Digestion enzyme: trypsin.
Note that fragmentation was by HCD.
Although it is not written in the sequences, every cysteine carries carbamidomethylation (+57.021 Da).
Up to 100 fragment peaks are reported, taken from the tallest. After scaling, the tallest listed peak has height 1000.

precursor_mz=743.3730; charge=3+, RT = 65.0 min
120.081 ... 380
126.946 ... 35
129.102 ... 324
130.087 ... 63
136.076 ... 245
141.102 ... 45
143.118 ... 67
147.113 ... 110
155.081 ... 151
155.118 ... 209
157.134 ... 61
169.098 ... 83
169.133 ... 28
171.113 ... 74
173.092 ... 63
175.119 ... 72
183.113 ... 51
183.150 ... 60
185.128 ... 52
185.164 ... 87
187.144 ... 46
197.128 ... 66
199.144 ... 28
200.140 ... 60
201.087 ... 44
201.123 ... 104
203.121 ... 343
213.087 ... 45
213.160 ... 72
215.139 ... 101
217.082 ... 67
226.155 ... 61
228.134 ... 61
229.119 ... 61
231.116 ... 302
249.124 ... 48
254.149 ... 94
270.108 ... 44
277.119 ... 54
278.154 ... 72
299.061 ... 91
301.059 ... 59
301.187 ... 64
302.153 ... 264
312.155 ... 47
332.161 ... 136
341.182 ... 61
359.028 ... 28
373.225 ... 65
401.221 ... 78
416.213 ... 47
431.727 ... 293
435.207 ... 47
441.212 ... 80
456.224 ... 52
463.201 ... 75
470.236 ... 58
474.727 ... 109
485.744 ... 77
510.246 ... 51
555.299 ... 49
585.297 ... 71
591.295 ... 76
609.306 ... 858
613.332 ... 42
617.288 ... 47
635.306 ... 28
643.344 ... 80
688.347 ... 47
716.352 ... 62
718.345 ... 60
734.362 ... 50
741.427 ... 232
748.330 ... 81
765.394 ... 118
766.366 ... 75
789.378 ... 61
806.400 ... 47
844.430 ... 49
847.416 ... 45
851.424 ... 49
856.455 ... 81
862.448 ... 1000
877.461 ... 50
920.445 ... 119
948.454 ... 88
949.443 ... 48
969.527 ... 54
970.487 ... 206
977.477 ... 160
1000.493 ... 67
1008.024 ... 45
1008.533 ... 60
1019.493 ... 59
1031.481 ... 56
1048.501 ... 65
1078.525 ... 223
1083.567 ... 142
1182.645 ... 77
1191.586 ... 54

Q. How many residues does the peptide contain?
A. 21 residues.

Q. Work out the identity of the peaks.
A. 147.113 -> y1, 278.154 -> y2, 441.212 -> y3, 609.306 -> y5, 765.394 -> y7, 862.448 -> y8, 431.727 -> y8²⁺, 977.477 -> y9, 1078.525 -> y10, 231.116 -> b2, 302.153 -> b3, 401.221 -> b4, 129.102 -> y1-H2O, 130.087 -> y1-NH3, 748.330 -> b7-H2O, 948.454 -> b9-H2O, 1019.493 -> b10-H2O, 203.121 -> a2, 373.225 -> a4, 141.102 -> internal PA-CO, 143.118 -> internal AV-CO, 155.081 -> internal PG, 157.134 -> internal AI-CO, 169.098 -> internal PA, 169.133 -> internal VP-CO, 171.113 -> internal AV, 173.092 -> internal TA, 183.113 -> internal VT-H2O, 185.128 -> internal AI, 187.144 -> internal IT-CO, 197.128 -> internal VP, 201.123 -> internal VT, 213.087 -> internal DP, 215.139 -> internal IT, 217.082 -> internal TD, 254.149 -> internal PGV, 270.108 -> internal DPG, 332.161 -> internal PAY, 463.201 -> internal PAYM, 136.076 -> Imm-Y

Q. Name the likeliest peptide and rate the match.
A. VMAVYDSVTAITDPGVPAYMK
How sure: very high